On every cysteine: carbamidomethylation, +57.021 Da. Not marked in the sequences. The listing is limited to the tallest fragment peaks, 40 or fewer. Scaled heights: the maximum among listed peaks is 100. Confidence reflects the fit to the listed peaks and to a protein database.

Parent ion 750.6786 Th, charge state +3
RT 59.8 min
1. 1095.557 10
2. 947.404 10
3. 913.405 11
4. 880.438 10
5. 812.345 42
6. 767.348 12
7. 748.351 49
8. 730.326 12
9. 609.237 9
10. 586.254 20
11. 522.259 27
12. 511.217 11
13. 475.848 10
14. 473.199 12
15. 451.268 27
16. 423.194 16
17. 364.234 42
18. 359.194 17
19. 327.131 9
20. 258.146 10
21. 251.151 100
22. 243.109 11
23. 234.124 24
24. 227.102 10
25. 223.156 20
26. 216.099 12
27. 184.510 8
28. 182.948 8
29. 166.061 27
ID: LHISPSNMTNQNTPEYM(+15.99)EK - 90%
Modifications: oxidation on M17
Formula: C94H148N26O34S2
Calculated mass: 2249.0093 Da
Precursor mass error: +2.1 ppm
Intensity explained: 73%
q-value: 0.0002
Source protein: Histone deacetylase 2 (HDAC2, Q92769)
Neutral mass: 2249.014 Da
Explained peaks:
216.099 → TN internal
223.156 → a2
227.102 → PE internal
243.109 → NQ internal
251.151 → b2
258.146 → y2-H2O
359.194 → y3-CH4SO
364.234 → b3
423.194 → y3
451.268 → b4
522.259 → y4-CH4SO
586.254 → y4
748.351 → y6-CH4SO
812.345 → y6
880.438 → b8
913.405 → y7

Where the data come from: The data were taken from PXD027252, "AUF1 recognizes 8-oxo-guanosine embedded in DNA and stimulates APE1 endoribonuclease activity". The sample originates from Homo sapiens. Digested with trypsin. Instrument: Q Exactive; fragmentation: HCD.